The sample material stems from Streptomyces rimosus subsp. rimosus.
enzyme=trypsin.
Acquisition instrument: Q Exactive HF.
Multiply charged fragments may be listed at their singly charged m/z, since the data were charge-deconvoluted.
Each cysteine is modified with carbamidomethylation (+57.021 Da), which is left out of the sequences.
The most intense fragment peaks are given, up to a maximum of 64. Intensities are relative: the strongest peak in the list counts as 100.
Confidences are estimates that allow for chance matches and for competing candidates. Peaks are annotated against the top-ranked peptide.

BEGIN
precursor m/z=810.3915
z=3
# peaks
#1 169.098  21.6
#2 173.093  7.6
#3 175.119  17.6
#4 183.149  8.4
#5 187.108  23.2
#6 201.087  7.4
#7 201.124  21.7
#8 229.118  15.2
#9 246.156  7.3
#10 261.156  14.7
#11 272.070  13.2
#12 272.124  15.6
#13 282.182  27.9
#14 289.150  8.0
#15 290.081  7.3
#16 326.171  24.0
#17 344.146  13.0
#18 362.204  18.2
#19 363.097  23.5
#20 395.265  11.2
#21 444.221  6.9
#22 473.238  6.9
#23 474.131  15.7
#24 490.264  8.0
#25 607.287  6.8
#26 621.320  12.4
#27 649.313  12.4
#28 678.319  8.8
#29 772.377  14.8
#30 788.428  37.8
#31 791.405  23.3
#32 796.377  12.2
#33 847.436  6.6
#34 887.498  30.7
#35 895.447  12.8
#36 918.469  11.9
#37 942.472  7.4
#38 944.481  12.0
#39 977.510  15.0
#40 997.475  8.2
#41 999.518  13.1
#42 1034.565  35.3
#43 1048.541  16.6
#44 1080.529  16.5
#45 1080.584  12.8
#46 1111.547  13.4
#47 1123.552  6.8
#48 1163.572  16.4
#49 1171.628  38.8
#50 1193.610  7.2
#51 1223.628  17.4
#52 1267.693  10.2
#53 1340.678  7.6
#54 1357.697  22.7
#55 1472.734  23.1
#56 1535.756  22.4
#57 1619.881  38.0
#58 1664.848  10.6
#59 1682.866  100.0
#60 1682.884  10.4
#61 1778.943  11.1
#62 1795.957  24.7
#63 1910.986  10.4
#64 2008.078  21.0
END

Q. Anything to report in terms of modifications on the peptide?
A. No modification to report.

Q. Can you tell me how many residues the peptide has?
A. The peptide is 21 residues long.

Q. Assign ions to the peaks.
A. y2 +NK 261.156 | y3 +T 362.204 | y4 +Q 490.264 | y7 +GQL 788.428 | y8 +V 887.498 | y9 +F 1034.565 | y10 +H 1171.628 | y11 +W 1357.697 | y12 +D 1472.734 | y14 +PL 1682.866 | y15 +L 1795.957 | y16 +D 1910.986 | y17++ +S 999.518 | b3 +AAE 272.124 | y3-NH3++ 173.093 | y4-NH3 473.238 | y11-NH3 1340.678 | y14-H2O 1664.848 | y15-NH3 1778.943 | int. AE 201.087 | int. DL-CO 201.124 | int. DL 229.118 | int. EC-H2O 272.070 | int. EC 290.081 | int. DLP 326.171 | int. CSD 363.097 | int. PLDWH 649.313 | int. PLDWHF 796.377

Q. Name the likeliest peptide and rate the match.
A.
- AAECSDLPLDWHFVGQLQTNK (prob. 99%)

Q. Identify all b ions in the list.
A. b3.

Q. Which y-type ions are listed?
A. y2, y3, y4, y7, y8, y9, y10, y11, y12, y14, y15, y16 and y17.